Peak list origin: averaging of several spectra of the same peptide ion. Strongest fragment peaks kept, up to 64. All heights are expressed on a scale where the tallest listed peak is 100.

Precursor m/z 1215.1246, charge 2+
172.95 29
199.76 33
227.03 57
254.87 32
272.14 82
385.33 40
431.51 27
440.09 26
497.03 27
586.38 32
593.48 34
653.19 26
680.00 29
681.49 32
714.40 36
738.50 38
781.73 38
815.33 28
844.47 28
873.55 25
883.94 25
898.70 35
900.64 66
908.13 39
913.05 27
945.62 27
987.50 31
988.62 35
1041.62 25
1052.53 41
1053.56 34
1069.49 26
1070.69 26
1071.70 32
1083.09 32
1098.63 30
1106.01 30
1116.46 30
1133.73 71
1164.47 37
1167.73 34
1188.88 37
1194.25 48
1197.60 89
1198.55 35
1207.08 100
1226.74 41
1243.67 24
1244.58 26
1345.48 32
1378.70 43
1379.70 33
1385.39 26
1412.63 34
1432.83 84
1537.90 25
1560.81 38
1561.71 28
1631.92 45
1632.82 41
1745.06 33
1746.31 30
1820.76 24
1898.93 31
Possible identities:
#1 LLVNTGSLAESTQQSGYSHAIPR [99%]
Modified residues: none
Matched intensity: 25%
Source protein: Protein YhjJ (yhjJ, P37648)
Species: Escherichia coli
Stretches of unproven order: T5-S7, E10-T12, G16-S18, H19-A20, P22-R23
What each peak is:
172.95 29 ?
199.76 33 ?
227.03 57 b2
254.87 32 ?
272.14 82 y2
385.33 40 y3
431.51 27 ?
440.09 26 b4
497.03 27 ?
586.38 32 ?
593.48 34 y5
653.19 26 ?
680.00 29 ?
681.49 32 ?
714.40 36 ?
738.50 38 ?
781.73 38 ?
815.33 28 ?
844.47 28 ?
873.55 25 ?
883.94 25 ?
898.70 35 ?
900.64 66 y8
908.13 39 ?
913.05 27 ?
945.62 27 ?
987.50 31 y9
988.62 35 ?
1041.62 25 ?
1052.53 41 y20^2
1053.56 34 ?
1069.49 26 ?
1070.69 26 ?
1071.70 32 ?
1083.09 32 ?
1098.63 30 ?
1106.01 30 ?
1116.46 30 ?
1133.73 71 ?
1164.47 37 ?
1167.73 34 ?
1188.88 37 ?
1194.25 48 ?
1197.60 89 ?
1198.55 35 ?
1207.08 100 ?
1226.74 41 ?
1243.67 24 y11
1244.58 26 ?
1345.48 32 ?
1378.70 43 ?
1379.70 33 ?
1385.39 26 ?
1412.63 34 ?
1432.83 84 ?
1537.90 25 ?
1560.81 38 y14
1561.71 28 y14 iso1
1631.92 45 y15
1632.82 41 y15 iso1
1745.06 33 y16
1746.31 30 ?
1820.76 24 ?
1898.93 31 ?

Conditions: The sample analysed here came from Escherichia coli. Fragmentation | HCD. Fragment tolerance: 0.5 m/z.